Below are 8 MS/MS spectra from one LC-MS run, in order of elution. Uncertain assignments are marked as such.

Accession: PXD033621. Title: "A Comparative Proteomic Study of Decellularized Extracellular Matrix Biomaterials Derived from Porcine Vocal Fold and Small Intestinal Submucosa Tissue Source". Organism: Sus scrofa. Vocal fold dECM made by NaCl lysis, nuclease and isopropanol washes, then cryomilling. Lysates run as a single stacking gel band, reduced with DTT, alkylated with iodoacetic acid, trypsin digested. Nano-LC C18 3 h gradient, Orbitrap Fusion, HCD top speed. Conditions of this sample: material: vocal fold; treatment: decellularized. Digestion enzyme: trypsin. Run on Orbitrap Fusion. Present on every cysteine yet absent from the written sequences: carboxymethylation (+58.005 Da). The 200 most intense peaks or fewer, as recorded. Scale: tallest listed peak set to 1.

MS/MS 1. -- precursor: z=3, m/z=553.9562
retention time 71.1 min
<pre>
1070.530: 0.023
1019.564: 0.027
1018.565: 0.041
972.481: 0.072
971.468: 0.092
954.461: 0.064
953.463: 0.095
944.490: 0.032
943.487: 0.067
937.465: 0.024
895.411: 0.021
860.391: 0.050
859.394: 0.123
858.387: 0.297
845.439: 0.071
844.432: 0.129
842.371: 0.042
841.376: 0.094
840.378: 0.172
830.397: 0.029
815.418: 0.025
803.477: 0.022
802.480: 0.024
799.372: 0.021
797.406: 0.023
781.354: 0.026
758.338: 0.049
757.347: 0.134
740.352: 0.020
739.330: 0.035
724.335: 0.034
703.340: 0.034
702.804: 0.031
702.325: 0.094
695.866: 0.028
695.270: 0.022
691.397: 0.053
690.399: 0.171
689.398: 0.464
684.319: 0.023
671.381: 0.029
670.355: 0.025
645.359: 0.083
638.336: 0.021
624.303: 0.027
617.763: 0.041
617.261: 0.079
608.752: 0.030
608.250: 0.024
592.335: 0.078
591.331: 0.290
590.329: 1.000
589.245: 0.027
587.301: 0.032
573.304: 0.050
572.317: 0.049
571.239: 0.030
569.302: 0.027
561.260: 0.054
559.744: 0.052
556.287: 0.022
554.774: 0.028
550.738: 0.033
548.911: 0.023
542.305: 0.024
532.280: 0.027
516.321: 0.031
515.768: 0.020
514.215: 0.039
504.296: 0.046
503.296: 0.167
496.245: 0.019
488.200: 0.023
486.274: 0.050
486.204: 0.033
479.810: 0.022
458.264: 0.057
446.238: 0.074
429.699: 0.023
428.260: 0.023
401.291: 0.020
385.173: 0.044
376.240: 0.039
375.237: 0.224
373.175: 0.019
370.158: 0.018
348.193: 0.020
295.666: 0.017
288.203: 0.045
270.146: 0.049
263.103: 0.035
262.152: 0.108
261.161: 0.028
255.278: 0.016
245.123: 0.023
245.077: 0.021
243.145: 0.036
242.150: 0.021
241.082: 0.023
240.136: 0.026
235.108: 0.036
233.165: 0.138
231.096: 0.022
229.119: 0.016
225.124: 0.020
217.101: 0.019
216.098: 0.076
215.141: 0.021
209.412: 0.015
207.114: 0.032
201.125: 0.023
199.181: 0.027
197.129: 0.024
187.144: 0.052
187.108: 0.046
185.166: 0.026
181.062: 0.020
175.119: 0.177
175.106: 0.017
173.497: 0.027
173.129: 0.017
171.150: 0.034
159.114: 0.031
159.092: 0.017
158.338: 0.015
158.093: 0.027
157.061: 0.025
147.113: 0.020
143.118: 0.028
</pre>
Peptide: [Formyl]-QLDEKDTLVSQLSR (90%)
Share of listed intensity explained: 67% | Bond coverage: 13 of 13 | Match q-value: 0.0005
Peak labels:
157.061	b1
158.093	y1-NH3
159.114	internal VS-CO
173.129	internal LS-CO
175.119	y1
187.108	internal VS
187.144	internal TL-CO
197.129	internal TL-H2O
201.125	internal LS
215.141	internal TL
216.098	internal SQ
217.101	internal SQ M+1
229.119	internal LD
242.150	a2
243.145	y4-H2O^2
245.077	internal DE
245.123	y2-NH3
262.152	y2
270.146	b2
295.666	y5^2
373.175	internal DEK
375.237	y3
376.240	y3 M+1
385.173	b3
429.699	b7^2
458.264	internal KDTL
486.274	y4-NH3
488.200	internal DEKD
503.296	y4
504.296	y4 M+1
514.215	b4
572.317	y5-H2O
573.304	y5-NH3
590.329	y5
591.331	y5 M+1
592.335	y5 M+2
624.303	b5-H2O
671.381	y6-H2O
689.398	y6
690.399	y6 M+1
691.397	y6 M+2
695.866	y12^2
739.330	b6-H2O
757.347	b6
802.480	y7
803.477	y7 M+1
830.397	a7
840.378	b7-H2O
841.376	b7-H2O M+1
858.387	b7
859.394	b7 M+1
860.391	b7 M+2
953.463	b8-H2O
954.461	b8-H2O M+1
971.468	b8
1018.565	y9
1019.564	y9 M+1
1070.530	b9

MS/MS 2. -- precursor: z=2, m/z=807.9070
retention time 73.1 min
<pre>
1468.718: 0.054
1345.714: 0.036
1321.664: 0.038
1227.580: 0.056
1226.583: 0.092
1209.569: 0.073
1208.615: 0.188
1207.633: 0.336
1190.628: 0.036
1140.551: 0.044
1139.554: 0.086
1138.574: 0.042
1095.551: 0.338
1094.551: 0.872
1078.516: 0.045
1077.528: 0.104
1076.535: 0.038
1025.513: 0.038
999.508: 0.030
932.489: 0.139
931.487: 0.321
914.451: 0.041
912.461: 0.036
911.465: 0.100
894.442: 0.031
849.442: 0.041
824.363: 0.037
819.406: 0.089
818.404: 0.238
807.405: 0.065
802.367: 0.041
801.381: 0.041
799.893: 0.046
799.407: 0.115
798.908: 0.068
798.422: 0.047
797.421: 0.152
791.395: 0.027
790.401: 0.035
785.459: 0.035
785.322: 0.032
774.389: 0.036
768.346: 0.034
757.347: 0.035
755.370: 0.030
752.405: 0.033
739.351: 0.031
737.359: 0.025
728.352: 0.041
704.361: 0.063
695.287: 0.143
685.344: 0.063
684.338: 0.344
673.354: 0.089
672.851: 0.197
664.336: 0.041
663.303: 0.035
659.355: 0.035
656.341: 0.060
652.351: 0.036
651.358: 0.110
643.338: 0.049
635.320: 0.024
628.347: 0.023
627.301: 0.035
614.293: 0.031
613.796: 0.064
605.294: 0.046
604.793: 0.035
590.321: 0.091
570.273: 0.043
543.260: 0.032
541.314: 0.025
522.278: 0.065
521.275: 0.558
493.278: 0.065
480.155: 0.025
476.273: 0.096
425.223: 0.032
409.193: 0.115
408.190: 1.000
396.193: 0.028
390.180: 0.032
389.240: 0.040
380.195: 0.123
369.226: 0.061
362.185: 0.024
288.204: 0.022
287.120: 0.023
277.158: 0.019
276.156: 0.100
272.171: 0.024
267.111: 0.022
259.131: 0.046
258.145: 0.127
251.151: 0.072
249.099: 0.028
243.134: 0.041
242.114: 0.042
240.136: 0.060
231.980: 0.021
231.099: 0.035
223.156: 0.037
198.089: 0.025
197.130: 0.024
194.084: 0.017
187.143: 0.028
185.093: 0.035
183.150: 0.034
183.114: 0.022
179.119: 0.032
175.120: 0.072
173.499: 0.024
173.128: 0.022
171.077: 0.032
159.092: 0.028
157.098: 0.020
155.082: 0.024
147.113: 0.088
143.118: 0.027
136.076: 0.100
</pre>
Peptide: [Formyl]-LEHLYLNNNSIEK (90%)
Share of listed intensity explained: 76% | Bond coverage: 11 of 12 | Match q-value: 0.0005 | Protein match: Proline and arginine rich end leucine rich repeat protein (PRELP, A0A8D0N186) | Location: 355-367
Peak labels:
136.076	immonium Y
147.113	y1
223.156	internal HL-CO
243.134	a2
249.099	internal EH-H2O
251.151	internal HL
258.145	y2-H2O
259.131	y2-NH3
267.111	internal EH
276.156	y2
277.158	internal LY
380.195	a3
389.240	y3
390.180	b3-H2O
408.190	b3
409.193	b3 M+1
476.273	y4
493.278	a4
521.275	b4
522.278	b4 M+1
543.260	internal EHLY
570.273	b9^2
590.321	y5
604.793	b10-H2O^2
605.294	b10-H2O^2 M+1
613.796	b10^2
614.293	b10^2 M+1
656.341	a5
664.336	y11-NH3^2
672.851	y11^2
673.354	y11^2 M+1
684.338	b5
685.344	b5 M+1
704.361	y6
797.421	b6
798.422	b6 M+1
798.908	parent-H2O^2
799.407	parent-NH3^2
801.381	y7-NH3
818.404	y7
819.406	y7 M+1
894.442	b7-NH3
911.465	b7
912.461	b7 M+1
914.451	y8-NH3
931.487	y8
932.489	y8 M+1
1025.513	b8
1076.535	y9-H2O
1077.528	y9-NH3
1094.551	y9
1095.551	y9 M+1
1139.554	b9
1140.551	b9 M+1
1207.633	y10
1209.569	b10-NH3
1226.583	b10
1227.580	b10 M+1
1321.664	b11-H2O
1468.718	b12

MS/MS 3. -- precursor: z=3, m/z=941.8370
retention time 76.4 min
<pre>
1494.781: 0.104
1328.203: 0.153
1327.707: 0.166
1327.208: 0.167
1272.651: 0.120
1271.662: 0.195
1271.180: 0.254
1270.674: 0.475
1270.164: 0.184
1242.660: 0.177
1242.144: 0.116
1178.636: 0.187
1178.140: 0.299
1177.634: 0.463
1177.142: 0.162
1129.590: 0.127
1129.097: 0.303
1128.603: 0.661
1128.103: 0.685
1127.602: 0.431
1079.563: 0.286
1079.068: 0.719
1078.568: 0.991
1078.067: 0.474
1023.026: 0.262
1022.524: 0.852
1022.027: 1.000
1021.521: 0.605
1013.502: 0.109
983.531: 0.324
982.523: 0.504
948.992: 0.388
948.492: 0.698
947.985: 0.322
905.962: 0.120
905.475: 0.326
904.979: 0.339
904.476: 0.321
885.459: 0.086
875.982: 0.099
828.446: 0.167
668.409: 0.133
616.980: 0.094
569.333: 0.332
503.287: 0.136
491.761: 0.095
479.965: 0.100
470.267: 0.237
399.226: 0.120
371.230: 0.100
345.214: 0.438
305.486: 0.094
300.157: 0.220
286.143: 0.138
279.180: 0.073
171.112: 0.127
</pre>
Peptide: AVLGEVVLFSGTRPASQQPGPEVSAPTK at M+1 (40%); alternatively AVLGEVVLFSGTRPASQ[Deamidated]QPGPEVSAPTK (20%); alternatively AVLGEVVLFSGTRPASQQ[Deamidated]PGPEVSAPTK (20%); alternatively something else (20%)
Peak labels under the best match:
171.112	b2
286.143	internal GEV
300.157	internal LGE
345.214	y3
399.226	y4-NH3
470.267	b5
491.761	y10^2
503.287	y5
569.333	b6
668.409	b7
828.446	y8
885.459	y9
904.476	y18^2
904.979	y18^2 M+1
905.475	y18^2 M+2
947.985	y19^2
948.492	y19^2 M+1
948.992	y19^2 M+2
982.523	y10
983.531	y10 M+1
1021.521	y20^2
1022.027	y20^2 M+1
1022.524	y20^2 M+2
1023.026	y20^2 M+3
1078.067	y21^2
1078.568	y21^2 M+1
1079.068	y21^2 M+2
1079.563	y21^2 M+3
1127.602	y22^2
1128.103	y22^2 M+1
1128.603	y22^2 M+2
1129.097	y22^2 M+3
1177.142	y23^2
1177.634	y23^2 M+1
1178.140	y23^2 M+2
1178.636	y23^2 M+3
1270.164	y25^2
1270.674	y25^2 M+1
1271.180	y25^2 M+2

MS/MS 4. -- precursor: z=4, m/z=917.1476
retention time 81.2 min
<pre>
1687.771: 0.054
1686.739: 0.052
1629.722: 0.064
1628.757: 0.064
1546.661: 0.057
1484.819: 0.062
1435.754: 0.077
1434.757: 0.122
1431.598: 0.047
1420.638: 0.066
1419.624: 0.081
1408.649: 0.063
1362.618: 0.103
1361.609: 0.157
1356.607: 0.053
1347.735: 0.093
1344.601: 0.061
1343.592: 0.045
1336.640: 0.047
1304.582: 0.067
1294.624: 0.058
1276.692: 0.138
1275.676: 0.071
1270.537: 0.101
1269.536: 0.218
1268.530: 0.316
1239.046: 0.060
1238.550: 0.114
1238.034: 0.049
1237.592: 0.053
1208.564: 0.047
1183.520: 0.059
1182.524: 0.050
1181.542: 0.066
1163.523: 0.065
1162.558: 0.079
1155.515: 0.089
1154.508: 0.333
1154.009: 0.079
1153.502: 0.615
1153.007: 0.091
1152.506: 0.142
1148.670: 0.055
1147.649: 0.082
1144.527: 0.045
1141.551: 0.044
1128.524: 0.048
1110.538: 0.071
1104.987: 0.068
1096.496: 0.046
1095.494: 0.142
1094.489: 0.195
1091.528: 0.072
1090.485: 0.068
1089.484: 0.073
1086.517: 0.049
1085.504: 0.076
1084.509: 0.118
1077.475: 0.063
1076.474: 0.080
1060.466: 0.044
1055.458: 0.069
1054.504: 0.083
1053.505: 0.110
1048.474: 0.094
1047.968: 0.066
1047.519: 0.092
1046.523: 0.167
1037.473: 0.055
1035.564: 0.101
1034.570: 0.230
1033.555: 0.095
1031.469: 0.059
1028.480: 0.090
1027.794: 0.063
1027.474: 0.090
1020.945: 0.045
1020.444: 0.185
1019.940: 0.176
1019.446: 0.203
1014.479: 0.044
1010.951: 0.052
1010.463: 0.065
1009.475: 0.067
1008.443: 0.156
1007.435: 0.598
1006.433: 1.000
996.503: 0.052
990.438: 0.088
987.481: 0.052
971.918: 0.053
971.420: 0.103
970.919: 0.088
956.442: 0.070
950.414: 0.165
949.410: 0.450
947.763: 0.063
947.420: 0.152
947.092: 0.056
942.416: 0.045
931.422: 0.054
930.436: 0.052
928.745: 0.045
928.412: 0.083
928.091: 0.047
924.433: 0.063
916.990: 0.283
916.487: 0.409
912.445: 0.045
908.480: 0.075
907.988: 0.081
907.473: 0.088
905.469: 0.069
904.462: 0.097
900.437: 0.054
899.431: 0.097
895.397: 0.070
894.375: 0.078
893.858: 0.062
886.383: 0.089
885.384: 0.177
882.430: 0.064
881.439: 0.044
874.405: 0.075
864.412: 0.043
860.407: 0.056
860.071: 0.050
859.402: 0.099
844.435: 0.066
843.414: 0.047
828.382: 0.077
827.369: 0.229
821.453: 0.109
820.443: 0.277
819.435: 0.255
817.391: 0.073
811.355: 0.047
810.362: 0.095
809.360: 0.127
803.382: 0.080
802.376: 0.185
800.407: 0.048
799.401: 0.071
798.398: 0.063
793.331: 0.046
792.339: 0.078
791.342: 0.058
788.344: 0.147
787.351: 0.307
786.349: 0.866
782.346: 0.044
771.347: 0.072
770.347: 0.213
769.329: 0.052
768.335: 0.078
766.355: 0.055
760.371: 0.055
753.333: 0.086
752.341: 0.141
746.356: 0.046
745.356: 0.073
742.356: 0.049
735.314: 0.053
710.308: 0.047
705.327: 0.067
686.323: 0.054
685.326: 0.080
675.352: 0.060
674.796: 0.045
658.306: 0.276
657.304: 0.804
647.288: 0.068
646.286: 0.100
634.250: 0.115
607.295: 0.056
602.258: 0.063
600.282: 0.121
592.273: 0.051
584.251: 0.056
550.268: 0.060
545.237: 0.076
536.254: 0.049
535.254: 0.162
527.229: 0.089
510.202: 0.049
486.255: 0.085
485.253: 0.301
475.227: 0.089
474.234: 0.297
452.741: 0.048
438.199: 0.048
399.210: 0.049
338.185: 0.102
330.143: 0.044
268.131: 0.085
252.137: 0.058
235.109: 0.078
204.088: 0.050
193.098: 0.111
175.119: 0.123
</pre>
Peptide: GSQGSQGPAGPP[Oxidation]GPP[Oxidation]GPP[Oxidation]GPPGPSGGGYDFGYEGDFYR (60%); alternatively something else (40%)
Peak labels:
175.119	y1
252.137	internal GPP
268.131	internal GPP[Oxidation]
330.143	b4
338.185	y2
438.199	internal P[Oxidation]GPP[Oxidation]G
485.253	y3
486.255	y3 M+1
527.229	b6-H2O
535.254	internal PP[Oxidation]GPP[Oxidation]G
536.254	internal PP[Oxidation]GPP[Oxidation]G M+1
545.237	b6
584.251	b7-H2O
600.282	y4
602.258	b7
657.304	y5
658.306	y5 M+1
742.356	a9
752.341	b9-H2O
753.333	b9-NH3
768.335	y6-H2O
769.329	y6-NH3
770.347	b9
771.347	b9 M+1
786.349	y6
787.351	y6 M+1
793.331	y14-NH3^2
809.360	b10-H2O
810.362	b10-H2O M+1
827.369	b10
924.433	b11
949.410	y7
950.414	y7 M+1
970.919	y18^2
971.420	y18^2 M+1
971.918	y18^2 M+2
1006.433	y8
1007.435	y8 M+1
1008.443	y8 M+2
1009.475	a12
1019.446	y19^2
1019.940	y19^2 M+1
1020.444	y19^2 M+2
1020.945	y19^2 M+3
1037.473	b12
1047.968	y20^2
1048.474	y20^2 M+1
1076.474	b13-H2O
1077.475	b13-H2O M+1
1094.489	b13
1095.494	b13 M+1
1096.496	b13 M+2
1153.502	y9
1154.508	y9 M+1
1155.515	y9 M+2
1238.034	y24^2
1268.530	y10
1269.536	y10 M+1
1270.537	y10 M+2
1304.582	b15
1343.592	b16-H2O
1344.601	b16-NH3
1361.609	b16
1362.618	b16 M+1
1431.598	y11
1628.757	b19

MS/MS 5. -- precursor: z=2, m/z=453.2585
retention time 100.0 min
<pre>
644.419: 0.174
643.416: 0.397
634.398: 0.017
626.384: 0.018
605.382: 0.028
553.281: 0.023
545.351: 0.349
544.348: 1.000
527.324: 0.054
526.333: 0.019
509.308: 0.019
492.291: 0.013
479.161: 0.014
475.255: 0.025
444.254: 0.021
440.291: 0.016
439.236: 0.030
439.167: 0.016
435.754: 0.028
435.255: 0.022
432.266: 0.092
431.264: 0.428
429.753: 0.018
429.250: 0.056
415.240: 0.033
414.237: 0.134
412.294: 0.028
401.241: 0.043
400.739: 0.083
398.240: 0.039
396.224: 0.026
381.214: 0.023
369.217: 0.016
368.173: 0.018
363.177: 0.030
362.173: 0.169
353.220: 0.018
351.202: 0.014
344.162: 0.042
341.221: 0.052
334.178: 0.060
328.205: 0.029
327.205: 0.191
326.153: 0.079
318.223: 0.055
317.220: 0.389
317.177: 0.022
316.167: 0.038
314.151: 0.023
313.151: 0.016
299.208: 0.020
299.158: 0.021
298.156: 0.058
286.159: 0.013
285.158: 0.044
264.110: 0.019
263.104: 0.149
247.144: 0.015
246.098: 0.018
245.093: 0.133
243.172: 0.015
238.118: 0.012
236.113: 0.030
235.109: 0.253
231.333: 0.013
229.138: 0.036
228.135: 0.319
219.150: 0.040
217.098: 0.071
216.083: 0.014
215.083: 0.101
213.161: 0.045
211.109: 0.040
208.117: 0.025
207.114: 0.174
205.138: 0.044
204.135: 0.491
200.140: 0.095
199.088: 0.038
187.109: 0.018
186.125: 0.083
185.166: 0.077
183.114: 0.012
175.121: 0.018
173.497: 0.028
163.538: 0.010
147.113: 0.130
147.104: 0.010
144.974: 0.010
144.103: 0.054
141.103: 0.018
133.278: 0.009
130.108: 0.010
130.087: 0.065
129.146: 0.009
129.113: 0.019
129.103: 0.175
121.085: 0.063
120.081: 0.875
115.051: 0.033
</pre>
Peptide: [Formyl]-SFVLNLGK (80%); alternatively S[Formyl]FVLNLGK (10%)
Peak labels under the best match:
120.081	immonium F
121.085	immonium F M+1
129.103	y1-H2O
130.087	y1-NH3
147.113	y1
185.166	internal VL-CO
186.125	y2-H2O
187.109	y2-NH3
200.140	internal LN-CO
204.135	y2
205.138	y2 M+1
213.161	internal VL
219.150	internal FV-CO
228.135	internal LN
229.138	internal LN M+1
235.109	a2
236.113	a2 M+1
245.093	b2-H2O
246.098	b2-H2O M+1
247.144	internal FV
263.104	b2
264.110	b2 M+1
285.158	internal NLG
286.159	internal NLG M+1
299.208	y3-H2O
317.220	y3
318.223	y3 M+1
327.205	internal VLN
328.205	internal VLN M+1
334.178	a3
341.221	internal LNL
344.162	b3-H2O
362.173	b3
363.177	b3 M+1
398.240	internal LNLG
414.237	y4-NH3
415.240	y4-NH3 M+1
431.264	y4
432.266	y4 M+1
440.291	internal VLNL
444.254	parent-H2O^2
475.255	b4
527.324	y5-NH3
544.348	y5
545.351	y5 M+1
626.384	y6-NH3
643.416	y6
644.419	y6 M+1

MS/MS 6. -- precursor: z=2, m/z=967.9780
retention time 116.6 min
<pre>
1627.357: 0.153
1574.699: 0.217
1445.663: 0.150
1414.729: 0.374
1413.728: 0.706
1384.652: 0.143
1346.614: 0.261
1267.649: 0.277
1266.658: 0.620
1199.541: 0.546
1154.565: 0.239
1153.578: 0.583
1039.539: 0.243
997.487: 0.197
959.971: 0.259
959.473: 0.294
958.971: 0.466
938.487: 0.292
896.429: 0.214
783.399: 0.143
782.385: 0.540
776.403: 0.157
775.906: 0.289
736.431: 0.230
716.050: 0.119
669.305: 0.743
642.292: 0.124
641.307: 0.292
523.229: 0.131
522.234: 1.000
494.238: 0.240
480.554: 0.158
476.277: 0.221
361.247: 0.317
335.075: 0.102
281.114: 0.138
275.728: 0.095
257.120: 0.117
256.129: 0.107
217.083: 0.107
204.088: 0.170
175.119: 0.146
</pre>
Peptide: [Formyl]-LNEHFLNTSDFLDTIK (85%); alternatively something else (15%)
Share of listed intensity explained: 80% | Bond coverage: 11 of 15 | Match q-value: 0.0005
Peak labels:
217.083	internal DT
256.129	b2
361.247	y3
476.277	y4
494.238	a4
522.234	b4
641.307	a5
669.305	b5
736.431	y6
775.906	y13^2
776.403	y13^2 M+1
782.385	b6
896.429	b7
938.487	y8
958.971	parent-H2O^2
959.473	parent-H2O^2 M+1
959.971	parent-H2O^2 M+2
997.487	b8
1039.539	y9
1153.578	y10
1199.541	b10
1266.658	y11
1346.614	b11
1413.728	y12
1414.729	y12 M+1
1574.699	b13

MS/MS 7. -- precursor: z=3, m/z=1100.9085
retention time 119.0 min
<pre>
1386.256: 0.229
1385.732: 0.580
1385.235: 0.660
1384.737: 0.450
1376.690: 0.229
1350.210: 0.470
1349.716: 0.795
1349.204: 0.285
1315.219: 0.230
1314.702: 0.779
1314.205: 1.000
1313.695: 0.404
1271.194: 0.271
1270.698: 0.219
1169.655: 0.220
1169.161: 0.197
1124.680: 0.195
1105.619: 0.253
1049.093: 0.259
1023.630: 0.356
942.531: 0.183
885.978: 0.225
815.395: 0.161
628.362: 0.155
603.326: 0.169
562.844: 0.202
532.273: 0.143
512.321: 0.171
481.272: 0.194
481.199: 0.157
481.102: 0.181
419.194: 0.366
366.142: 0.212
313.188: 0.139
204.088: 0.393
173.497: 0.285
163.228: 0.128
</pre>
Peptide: DVFGLAASSDQLNVISCQ[Deamidated]GLVTPGRPGISLVK (75%); alternatively DVFGLAASSDQLN[Deamidated]VISCQGLVTPGRPGISLVK (5%); alternatively something else (20%)
Peak labels under the best match:
313.188	internal GLAA
419.194	b4
512.321	y10^2
532.273	b5
562.844	y11^2
603.326	b6
885.978	y17^2
942.531	y18^2
1023.630	y10
1049.093	y20^2
1105.619	y21^2
1124.680	y11
1314.205	y25^2
1314.702	y25^2 M+1
1349.716	y26^2
1350.210	y26^2 M+1

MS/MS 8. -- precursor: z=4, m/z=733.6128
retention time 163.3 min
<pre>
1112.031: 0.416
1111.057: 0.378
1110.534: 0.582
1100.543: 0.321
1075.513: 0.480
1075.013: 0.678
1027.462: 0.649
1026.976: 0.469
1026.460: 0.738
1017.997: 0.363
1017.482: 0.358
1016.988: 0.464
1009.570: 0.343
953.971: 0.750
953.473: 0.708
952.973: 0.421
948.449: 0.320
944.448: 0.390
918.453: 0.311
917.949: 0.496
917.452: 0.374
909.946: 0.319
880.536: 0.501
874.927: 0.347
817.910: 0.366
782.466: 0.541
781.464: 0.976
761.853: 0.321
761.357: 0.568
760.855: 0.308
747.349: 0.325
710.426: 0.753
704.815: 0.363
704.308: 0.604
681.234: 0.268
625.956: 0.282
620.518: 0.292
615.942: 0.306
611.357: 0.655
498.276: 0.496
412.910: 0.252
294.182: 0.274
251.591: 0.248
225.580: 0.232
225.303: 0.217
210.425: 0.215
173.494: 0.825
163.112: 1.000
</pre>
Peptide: TGPAATTLADGAAAEALVESSEVAVIGFFK with a calcium ion in place of two protons (+37.947 Da) (unlocalised) (40%); alternatively something else (60%)
Peak labels:
294.182	y2
498.276	y4
611.357	y5
710.426	y6
781.464	y7
782.466	y7 M+1
880.536	y8
917.452	y17^2
917.949	y17^2 M+1
918.453	y17^2 M+2
952.973	y18^2
953.473	y18^2 M+1
953.971	y18^2 M+2
1009.570	y9